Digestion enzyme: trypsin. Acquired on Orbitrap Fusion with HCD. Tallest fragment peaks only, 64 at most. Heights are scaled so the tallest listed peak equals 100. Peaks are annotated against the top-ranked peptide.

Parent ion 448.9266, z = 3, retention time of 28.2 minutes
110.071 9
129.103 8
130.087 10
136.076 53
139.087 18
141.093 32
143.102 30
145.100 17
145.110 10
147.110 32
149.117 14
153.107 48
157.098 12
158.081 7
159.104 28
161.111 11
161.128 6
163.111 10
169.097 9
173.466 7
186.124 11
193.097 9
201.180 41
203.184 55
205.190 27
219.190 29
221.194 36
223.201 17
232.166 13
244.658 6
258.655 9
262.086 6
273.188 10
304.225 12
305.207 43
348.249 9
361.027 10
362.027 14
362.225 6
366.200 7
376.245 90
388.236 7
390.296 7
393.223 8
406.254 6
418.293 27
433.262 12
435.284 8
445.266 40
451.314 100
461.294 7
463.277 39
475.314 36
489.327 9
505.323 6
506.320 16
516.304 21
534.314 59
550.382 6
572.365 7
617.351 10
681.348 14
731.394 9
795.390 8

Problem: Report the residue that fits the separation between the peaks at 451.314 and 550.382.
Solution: The spacing comes out at 99.068. That corresponds to valine (V), residue mass 99.068.

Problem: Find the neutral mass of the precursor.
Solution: 1343.758 Da. Working: subtract the proton mass 1.00728 from the m/z, then multiply by 3.

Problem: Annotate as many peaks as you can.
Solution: y1 +K[+304.2054] at 451.314, y2 +V at 550.382, b1 +[+304.2054]-A at 376.245, b2 +S at 463.277, b3 +A at 534.314, b4 +M[+15.9949] at 681.348, b5 +N at 795.390, b2-H2O at 445.266, b3-H2O at 516.304, b4-CH4SO at 617.351, b5-CH4SO at 731.394, a1 at 348.249, a2 at 435.284, a3 at 506.320, cleaved tag at 305.207

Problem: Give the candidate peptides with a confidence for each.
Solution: [+304.2054]-ASAM[+15.9949]NVK[+304.2054]
Est. probability: 0.99

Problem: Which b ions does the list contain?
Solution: b1, b2, b3, b4 and b5.

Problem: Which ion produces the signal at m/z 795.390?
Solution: m/z 795.390 represents b5, namely the first 5 residues (ASAMN), charge 1+.